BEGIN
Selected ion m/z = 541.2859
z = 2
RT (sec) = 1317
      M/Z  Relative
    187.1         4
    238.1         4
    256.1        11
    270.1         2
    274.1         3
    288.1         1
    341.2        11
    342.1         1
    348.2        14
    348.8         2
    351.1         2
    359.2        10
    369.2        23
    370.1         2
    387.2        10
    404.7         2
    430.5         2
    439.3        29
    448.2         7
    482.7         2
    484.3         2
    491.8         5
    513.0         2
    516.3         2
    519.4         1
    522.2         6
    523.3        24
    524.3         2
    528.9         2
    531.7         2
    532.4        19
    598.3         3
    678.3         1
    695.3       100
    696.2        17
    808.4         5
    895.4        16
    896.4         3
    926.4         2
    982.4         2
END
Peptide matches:
1. VSSLPNSQIH, 99%
PTMs: none
Cleavages seen: 4 of 9
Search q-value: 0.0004
Neutral mass: 1080.557 Da
Cleavage: one end was not made by the enzyme
Order taken from the database: P5-H10
Explained peaks:
m/z 695.3: y(6)
m/z 439.3: y(8)-H2O^2+
m/z 369.2: b(4)-H2O
m/z 532.4: precursor-H2O^2+
m/z 696.2: y(6) iso1
m/z 895.4: y(8)
m/z 348.2: y(6)^2+
m/z 256.1: b(3)-H2O
m/z 387.2: b(4)
m/z 359.2: a(4)
m/z 448.2: y(8)^2+
m/z 491.8: y(9)^2+
m/z 808.4: y(7)
m/z 187.1: b(2)
m/z 274.1: b(3)
m/z 896.4: y(8) iso1
m/z 404.7: y(7)^2+
m/z 982.4: y(9)
m/z 370.1: b(4)-H2O iso1

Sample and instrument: The sample: run type: standard; material: synthetic tryptic peptide pool. Precursors were fragmented using CID; instrument: Orbitrap Fusion ETD. Fragment tolerance: 0.5 m/z. These are synthetic peptides, not a digest.